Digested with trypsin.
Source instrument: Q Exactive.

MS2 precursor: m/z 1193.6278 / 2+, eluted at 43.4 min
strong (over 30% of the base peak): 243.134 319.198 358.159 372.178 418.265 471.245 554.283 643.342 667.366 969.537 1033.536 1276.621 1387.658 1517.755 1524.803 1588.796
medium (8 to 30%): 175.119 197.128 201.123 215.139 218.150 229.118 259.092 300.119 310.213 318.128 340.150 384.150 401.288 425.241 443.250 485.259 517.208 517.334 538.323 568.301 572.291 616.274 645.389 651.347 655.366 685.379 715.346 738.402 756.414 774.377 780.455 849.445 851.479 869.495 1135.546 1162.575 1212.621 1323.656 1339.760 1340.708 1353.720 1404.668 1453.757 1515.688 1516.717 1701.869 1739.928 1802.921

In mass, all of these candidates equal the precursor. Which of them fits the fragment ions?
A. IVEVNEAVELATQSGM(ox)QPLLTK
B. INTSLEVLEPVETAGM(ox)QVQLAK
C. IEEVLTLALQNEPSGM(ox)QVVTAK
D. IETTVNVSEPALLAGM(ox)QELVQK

Which one? C, IEEVLTLALQNEPSGM(ox)QVVTAK.

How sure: 99%
Identified fragments: 1033.536 = y10 | 969.537 = y10-CH4SO | 319.198 = y3 | 1517.755 = y14 | 667.366 = b6-H2O | 372.178 = b3 | 471.245 = b4 | 243.134 = b2 | 1276.621 = y12 | 1588.796 = y15 | 358.159 = internal EEV | 418.265 = y4 | 1387.658 = y13-NH3 | 1524.803 = y15-CH4SO | 869.495 = b8 | 780.455 = b7-H2O | 851.479 = b8-H2O | 1453.757 = y14-CH4SO | 215.139 = a2 | 685.379 = b6 | 1404.668 = y13 | 616.274 = internal PSGM(ox)QV | 259.092 = internal EE | 1212.621 = y12-CH4SO | 218.150 = y2 | 1162.575 = y11 | 517.334 = y5 | 517.208 = internal PSGM(ox)Q | 849.445 = y8 | 1802.921 = y17 | 645.389 = y6 | 443.250 = a4 | 1353.720 = b12 | 340.150 = internal EEV-H2O | 1701.869 = y16 | 229.118 = internal EV | 201.123 = y2-NH3